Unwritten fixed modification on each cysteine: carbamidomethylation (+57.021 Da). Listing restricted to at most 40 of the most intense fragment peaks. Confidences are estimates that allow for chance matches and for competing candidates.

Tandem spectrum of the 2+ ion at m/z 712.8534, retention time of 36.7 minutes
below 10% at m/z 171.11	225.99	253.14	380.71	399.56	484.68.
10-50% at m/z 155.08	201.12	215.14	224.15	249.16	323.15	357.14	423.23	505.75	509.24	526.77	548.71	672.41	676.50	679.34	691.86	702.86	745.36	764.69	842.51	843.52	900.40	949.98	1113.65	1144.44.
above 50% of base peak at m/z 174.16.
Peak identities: no assignments
Proposed sequence: not identified
Measured neutral mass: 1423.692 Da

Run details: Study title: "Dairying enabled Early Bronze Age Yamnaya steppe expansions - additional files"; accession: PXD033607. The analysed material came from Homo sapiens. Ancient human dental calculus from archaeological individuals of the Eurasian steppe was analysed by shotgun proteomics to detect dietary proteins, especially milk proteins, as evidence of dairying. This deposit adds raw data for several individuals plus the extraction blanks processed alongside them. Enzyme: trypsin. Instrument for these spectra: Q Exactive HF.